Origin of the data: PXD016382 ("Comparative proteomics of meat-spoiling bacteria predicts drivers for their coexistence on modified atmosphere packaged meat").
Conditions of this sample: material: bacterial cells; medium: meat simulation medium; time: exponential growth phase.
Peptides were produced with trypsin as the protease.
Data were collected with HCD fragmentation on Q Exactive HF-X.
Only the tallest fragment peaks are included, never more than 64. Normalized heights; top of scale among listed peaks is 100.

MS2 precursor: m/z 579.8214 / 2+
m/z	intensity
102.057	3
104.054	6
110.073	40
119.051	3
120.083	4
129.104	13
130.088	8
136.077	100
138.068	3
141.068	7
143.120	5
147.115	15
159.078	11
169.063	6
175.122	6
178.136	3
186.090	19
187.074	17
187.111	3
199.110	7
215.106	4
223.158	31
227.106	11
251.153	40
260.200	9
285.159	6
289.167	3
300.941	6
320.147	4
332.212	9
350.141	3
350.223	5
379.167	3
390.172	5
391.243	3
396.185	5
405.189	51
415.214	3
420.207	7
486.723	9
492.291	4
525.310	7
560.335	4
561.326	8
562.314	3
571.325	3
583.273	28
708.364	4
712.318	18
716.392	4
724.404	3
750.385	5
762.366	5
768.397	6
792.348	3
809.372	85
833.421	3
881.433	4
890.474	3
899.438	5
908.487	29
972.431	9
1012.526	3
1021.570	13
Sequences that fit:
1) HLVTSETMLK | secure, 99%
Modified residues: none; Elemental formula: C50H87N13O16S; Monoisotopic mass: 1157.6114 Da; Precursor mass error: +14.5 ppm; Backbone bonds with an ion: 8 of 9; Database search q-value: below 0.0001; Order taken from the database: S5-E6
Fragment annotation:
imm. E: 102.057
imm. M: 104.054
imm. H: 110.073
y1-H2O: 129.104
y1-NH3: 130.088
y1: 147.115
a2: 223.158
b2: 251.153
y2: 260.200
b3-H2O: 332.212
b3: 350.223
y3: 391.243
y4: 492.291
y6: 708.364
b7-H2O: 750.385
b7: 768.397
b8-H2O: 881.433
y8-H2O: 890.474
b8: 899.438
y8: 908.487
b9: 1012.526
y9: 1021.570
Probable second peptide in the scan: GEYPEYMNR (2+), giving y1 175.122, b2 187.074, y2 289.167, b3 350.141, y3 420.207, y4 583.273, y5 712.318, y6 809.372, y7 972.431